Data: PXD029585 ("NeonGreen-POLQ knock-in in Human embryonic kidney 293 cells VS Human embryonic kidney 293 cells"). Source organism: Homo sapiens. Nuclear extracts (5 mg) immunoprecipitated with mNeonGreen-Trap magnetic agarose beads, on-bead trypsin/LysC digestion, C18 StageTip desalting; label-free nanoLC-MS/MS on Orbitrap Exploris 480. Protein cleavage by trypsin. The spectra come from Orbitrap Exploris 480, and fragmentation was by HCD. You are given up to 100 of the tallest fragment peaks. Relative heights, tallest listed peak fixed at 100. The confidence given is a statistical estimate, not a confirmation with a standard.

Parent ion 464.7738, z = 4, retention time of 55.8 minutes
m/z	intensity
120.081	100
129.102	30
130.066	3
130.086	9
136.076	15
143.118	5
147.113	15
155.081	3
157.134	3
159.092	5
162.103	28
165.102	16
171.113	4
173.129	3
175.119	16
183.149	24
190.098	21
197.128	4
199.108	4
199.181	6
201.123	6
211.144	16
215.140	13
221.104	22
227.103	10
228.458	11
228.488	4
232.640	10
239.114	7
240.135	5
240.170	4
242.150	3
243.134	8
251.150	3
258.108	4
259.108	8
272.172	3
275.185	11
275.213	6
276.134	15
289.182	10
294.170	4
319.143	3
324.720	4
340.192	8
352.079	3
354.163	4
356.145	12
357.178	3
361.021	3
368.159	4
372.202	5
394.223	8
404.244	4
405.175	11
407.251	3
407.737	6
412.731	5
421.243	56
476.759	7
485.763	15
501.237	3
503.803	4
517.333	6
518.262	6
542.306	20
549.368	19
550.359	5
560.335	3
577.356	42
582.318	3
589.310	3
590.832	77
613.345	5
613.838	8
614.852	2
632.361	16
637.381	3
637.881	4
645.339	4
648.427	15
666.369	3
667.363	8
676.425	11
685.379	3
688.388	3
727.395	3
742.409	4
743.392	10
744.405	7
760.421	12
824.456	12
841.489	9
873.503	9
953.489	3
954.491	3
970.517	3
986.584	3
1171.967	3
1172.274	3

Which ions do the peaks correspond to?
175.119 y1 +R, 421.243 y7 2+, 970.517 y8 +E, 485.763 y8 2+, 542.306 y9 2+ +L, 590.832 y10 2+ +P, 394.223 y10 3+, 294.170 b2 +RH, 407.251 b3 +L, 232.640 b4 2+ +G, 577.356 b5 +L, 289.182 b5 2+, 676.425 b6 +V, 727.395 y6-NH3, 824.456 y7-NH3, 412.731 y7-NH3 2+, 953.489 y8-NH3, 476.759 y8-H2O 2+, 582.318 y10-NH3 2+, 560.335 b5-NH3, 648.427 a6, 667.363 int(PGGWLR), 159.092 imm(W), 954.491 y8-NH3 iso1

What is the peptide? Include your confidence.
RHLGLVPLEPGGWLRR
Probability correct: 99%
Another precursor seems to contribute: FQELLQDLEKK [z=3] - 147.113 y1, 276.134 b2, 405.175 b3, 517.333 y4, 518.262 b4, 632.361 y5, 760.421 y6, 873.503 y7, 986.584 y8